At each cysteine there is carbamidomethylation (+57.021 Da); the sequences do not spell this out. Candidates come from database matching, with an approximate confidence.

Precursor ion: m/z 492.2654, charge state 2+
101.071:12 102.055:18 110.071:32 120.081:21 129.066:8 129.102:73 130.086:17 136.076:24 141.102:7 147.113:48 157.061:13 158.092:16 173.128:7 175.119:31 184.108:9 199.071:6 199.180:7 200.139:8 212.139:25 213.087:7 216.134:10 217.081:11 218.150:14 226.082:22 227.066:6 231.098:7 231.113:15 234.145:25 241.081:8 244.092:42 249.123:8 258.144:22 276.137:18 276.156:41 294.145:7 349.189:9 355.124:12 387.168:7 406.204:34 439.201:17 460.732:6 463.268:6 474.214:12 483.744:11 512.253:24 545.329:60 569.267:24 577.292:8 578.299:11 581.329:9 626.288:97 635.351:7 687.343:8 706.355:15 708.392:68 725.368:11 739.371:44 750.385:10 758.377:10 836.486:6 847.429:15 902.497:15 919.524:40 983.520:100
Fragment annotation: 147.113: y1; 234.145: y2; 545.329: y5; 708.392: y6; 836.486: y7; 276.137: b2; 439.201: b3; 750.385: b6; 129.102: y1-H2O; 130.086: y1-NH3; 216.134: y2-H2O; 212.139: b2-CH4SO; 983.520: precursor; 136.076: Y immonium
ID: M[+15.9949]KYPTLSK
Certainty: 0.99
Chemical formula: C44H74N10O13S | Precursor mass error: +0.5 ppm | Share of listed intensity explained: 37% | Bond coverage: 5 of 7 | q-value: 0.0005 | Observed mass: 982.516 Da | Order not fixed by the main ion series: P4-L6

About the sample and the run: Sample organism: Nicotiana benthamiana. Conditions of this sample: material: leaf nuclear fractions and isolated Cajal bodies; extract: fluorescence-activated sorted nuclei and particles, crosslink reversed; method: label-free, Orbitrap Exploris 480, top20 HCD; pooled peak list. Digestion of the proteins employed trypsin. Charge deconvolution was applied to those fragments whose charge was readable.